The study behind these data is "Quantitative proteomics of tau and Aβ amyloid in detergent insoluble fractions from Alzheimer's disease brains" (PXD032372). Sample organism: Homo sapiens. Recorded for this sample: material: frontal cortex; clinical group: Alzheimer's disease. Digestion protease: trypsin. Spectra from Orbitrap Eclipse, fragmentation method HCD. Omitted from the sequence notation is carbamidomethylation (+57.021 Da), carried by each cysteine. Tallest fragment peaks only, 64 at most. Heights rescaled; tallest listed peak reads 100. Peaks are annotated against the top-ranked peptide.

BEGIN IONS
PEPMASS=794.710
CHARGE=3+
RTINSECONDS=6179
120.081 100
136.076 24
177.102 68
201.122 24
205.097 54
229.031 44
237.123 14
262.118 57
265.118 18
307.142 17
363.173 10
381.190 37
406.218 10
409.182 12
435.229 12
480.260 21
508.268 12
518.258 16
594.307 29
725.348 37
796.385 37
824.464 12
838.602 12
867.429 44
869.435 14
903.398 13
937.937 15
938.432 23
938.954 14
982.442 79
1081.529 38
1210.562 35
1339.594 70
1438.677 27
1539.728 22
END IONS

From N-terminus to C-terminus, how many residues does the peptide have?
Its length is 22 residues.

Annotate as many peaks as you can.
480.260 [y4], 594.307 [y5], 725.348 [y6], 363.173 [y6++], 796.385 [y7], 867.429 [y8], 982.442 [y9], 1081.529 [y10], 1210.562 [y11], 1339.594 [y12], 1438.677 [y13], 1539.728 [y14], 937.937 [y17++], 205.097 [b2], 262.118 [b3], 409.182 [b4], 177.102 [a2], 381.190 [a4], 201.122 [VT internal], 237.123 [TY-CO internal], 265.118 [TY internal], 120.081 [imm. F], 136.076 [imm. Y], 938.432 [y17++ iso1]

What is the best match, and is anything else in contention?
GFGFVTYATVEEVDAAMNARPH 99%